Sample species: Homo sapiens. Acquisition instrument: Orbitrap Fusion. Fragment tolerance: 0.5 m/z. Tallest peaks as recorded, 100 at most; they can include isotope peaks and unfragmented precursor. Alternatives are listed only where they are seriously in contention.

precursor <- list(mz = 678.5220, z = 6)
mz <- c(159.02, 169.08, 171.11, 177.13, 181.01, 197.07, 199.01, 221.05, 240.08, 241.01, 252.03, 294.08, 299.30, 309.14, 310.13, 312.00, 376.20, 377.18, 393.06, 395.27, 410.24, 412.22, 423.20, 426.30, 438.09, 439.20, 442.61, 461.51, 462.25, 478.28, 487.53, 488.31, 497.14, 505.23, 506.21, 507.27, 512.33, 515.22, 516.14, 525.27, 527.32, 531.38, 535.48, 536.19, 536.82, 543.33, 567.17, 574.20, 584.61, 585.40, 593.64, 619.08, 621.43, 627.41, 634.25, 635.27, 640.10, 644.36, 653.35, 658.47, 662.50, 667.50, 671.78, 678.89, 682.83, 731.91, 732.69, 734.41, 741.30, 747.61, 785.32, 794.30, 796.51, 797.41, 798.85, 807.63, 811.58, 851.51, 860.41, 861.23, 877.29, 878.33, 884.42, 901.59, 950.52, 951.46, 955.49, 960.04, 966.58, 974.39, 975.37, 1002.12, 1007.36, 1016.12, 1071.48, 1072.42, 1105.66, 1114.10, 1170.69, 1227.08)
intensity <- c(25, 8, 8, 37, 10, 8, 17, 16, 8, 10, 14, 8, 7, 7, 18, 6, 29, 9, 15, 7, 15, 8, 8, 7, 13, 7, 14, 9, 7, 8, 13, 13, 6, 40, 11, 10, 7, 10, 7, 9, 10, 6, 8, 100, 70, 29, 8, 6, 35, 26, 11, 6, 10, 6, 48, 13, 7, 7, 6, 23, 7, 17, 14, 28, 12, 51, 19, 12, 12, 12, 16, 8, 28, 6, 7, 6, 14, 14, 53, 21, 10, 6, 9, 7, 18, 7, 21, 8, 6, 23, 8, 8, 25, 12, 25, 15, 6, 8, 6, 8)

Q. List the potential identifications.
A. [+229.1629]-RGS[+79.9663]LQAYTFEEQPTLPVLLPTSSGLPPGWEEK[+229.1629]
Estimated probability: 95%

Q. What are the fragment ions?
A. {"536.19": "y7²⁺", "860.41": "b12²⁺ or b13-H3PO4²⁺", "731.91": "b10²⁺", "634.25": "y3", "505.23": "y2", "543.33": "b7²⁺", "376.20": "y1", "796.51": "b11²⁺", "159.02": "immonium W", "1071.48": "y7", "974.39": "y6", "667.50": "b9²⁺", "1072.42": "y7 13C", "811.58": "b12-H3PO4²⁺", "635.27": "y3 13C", "682.83": "b10-H3PO4²⁺", "1016.12": "b15²⁺", "506.21": "y2 13C", "621.43": "y9²⁺", "877.29": "y5", "975.37": "y6 13C", "1227.08": "b19²⁺ or b20-H3PO4²⁺", "1114.10": "b17²⁺", "512.33": "b3-H3PO4", "878.33": "y5 13C", "1170.69": "b18²⁺"}

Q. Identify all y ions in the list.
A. y1, y2, y3, y5, y6, y7 and y9.

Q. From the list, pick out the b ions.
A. b7, b9, b10, b11, b15, b17 and b18.

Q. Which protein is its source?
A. E3 ubiquitin-protein ligase NEDD4 (NEDD4, P46934), residues 745 to 776.

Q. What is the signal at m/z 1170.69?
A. m/z 1170.69 represents b18²⁺, namely the first 18 residues (RGSLQAYTFEEQPTLPVL), charge 2+.